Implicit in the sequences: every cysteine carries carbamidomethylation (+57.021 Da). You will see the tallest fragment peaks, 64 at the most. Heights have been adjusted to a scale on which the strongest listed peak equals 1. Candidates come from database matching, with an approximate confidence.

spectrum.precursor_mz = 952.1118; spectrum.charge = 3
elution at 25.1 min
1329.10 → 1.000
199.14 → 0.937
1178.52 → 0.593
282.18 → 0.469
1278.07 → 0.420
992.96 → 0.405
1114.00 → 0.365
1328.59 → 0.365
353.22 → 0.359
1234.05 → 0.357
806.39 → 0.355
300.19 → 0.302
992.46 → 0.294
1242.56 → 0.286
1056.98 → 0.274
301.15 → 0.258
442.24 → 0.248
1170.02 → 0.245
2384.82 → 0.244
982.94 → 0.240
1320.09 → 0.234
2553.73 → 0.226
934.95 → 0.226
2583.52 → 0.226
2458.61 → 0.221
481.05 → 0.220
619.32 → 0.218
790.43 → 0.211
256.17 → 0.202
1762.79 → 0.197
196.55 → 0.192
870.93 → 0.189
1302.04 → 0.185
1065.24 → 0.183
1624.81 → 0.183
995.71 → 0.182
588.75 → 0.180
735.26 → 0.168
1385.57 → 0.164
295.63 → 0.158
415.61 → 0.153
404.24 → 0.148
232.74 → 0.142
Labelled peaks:
m/z 404.24: y7++
m/z 619.32: y12++
m/z 806.39: y16++
m/z 934.95: y18++ +EQ
m/z 992.46: y19++ +D
m/z 1056.98: y20++ +E
m/z 1114.00: y21++ +N
m/z 1178.52: y22++ +E
m/z 1242.56: y23++ +Q
m/z 1278.07: y24++ +A
m/z 1328.59: y25++ +T
m/z 199.14: b2+ +VV
m/z 300.19: b3+ +T
m/z 790.43: y7-NH3+
m/z 1170.02: y22-NH3++
m/z 1234.05: y23-NH3++
m/z 1320.09: y25-NH3++
m/z 282.18: b3-H2O+
m/z 353.22: b4-H2O+
m/z 301.15: int TAQ
m/z 992.96: y19++ isotope
m/z 1329.10: y25++ isotope
Suggested sequence: VVTAQENEDEQASSESGGQTPGPQRPR
Estimated probability: 0.90
Elemental formula: C114H184N38O48 | Monoisotopic mass: 2853.3125 Da | Mass error: +0.4 ppm | Share of listed intensity explained: 67% | From protein: WD repeat-containing protein 44 (WDR44, A0A671YKR7) | Species: Sparus aurata | Order not shown by the fragments: E10-Q11, A12-E15, S16-T20, P21-R27

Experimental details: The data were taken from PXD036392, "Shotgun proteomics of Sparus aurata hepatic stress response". The biological material was derived from Sparus aurata. The proteins were cleaved with trypsin. The measurements were made on Q Exactive.